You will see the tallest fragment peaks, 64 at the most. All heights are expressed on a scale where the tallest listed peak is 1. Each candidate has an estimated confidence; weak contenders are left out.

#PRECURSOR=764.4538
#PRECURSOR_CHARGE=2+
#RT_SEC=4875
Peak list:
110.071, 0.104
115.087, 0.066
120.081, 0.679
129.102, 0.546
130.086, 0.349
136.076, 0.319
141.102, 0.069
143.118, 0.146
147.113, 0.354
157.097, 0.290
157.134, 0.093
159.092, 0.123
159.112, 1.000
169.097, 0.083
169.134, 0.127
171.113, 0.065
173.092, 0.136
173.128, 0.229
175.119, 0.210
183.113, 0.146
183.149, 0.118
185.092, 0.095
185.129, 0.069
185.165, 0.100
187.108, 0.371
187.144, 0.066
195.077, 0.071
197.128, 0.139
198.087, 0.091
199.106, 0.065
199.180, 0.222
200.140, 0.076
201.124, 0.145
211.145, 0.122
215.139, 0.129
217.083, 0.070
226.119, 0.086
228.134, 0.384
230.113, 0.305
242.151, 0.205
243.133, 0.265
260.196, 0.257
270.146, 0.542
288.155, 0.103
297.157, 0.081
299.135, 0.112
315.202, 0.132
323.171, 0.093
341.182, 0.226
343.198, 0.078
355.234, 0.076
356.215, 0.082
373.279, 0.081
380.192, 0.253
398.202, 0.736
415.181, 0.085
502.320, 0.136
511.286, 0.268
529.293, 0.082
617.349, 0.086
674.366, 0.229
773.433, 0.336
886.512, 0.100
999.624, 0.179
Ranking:
1. SVTAGIIIVGDEILK - confident, 99%
Formula: C69H122N16O22
Error: +0.7 ppm
Explained intensity: 67%
Bond coverage: 11 of 14
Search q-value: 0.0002
Species: Homo sapiens
Neutral mass: 1526.893 Da
Peak identities: y1-18 (129.102); y1-17 (130.086); GI-28 internal (143.118); y1 (147.113); VG internal (157.097); a2 (159.112); b2-18 (169.097); GI internal (171.113); TA internal (173.092); VT-28 internal (173.128); VT-18 internal (183.113); b2 (187.108); VT internal (201.124); EI-28 internal (215.139); TAG internal (230.113); AGI internal (242.151); EI internal (243.133); y2 (260.196); b3-18 (270.146); b3 (288.155); b4-18 (341.182); TAGI internal (343.198); AGII internal (355.234); EIL internal (356.215); y3 (373.279); b5-18 (398.202); GDEI internal (415.181); y4 (502.320); b6-18 (511.286); b6 (529.293); y5 (617.349); y6 (674.366); y7 (773.433); y8 (886.512); y9 (999.624)

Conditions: The sample under study is from Homo sapiens. The sample: strain: HEK293T; material: cells; genotype: control shRNA; treatment: RAD52-FLAG bait; extract: anti-FLAG immunoprecipitation. The peptides come from proteins digested with trypsin. Instrument used: Q Exactive. Fragmentation used: HCD.